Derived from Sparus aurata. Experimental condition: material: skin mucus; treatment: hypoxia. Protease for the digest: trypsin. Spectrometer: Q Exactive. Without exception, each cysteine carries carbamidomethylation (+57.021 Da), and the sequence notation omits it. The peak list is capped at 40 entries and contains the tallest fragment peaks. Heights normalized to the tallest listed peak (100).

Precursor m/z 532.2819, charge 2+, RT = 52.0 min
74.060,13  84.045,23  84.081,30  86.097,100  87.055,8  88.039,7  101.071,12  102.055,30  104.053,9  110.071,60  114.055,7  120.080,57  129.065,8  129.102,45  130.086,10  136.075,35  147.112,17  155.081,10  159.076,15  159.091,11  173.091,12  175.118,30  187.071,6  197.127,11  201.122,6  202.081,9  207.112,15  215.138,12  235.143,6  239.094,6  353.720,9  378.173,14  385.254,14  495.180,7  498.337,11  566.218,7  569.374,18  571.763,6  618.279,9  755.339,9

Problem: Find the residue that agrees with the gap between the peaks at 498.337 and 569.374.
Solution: Between the peaks lies a gap of 71.037, matching alanine (A), for which the residue mass is 71.037.

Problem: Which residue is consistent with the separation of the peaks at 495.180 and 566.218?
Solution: Gap: 71.038 | Match: alanine (A) | Residue mass: 71.037

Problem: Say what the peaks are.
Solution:
m/z 175.118: y1
m/z 385.254: y3
m/z 498.337: y4
m/z 569.374: y5
m/z 353.720: y6^2+
m/z 114.055: b1
m/z 495.180: b4
m/z 566.218: b5
m/z 84.045: imm(E-H2O)
m/z 86.097: imm(L/I)
m/z 88.039: imm(D)
m/z 102.055: imm(E)
m/z 110.071: imm(H)

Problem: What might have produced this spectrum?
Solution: [Acetyl]-AEDHALPLR - 0.99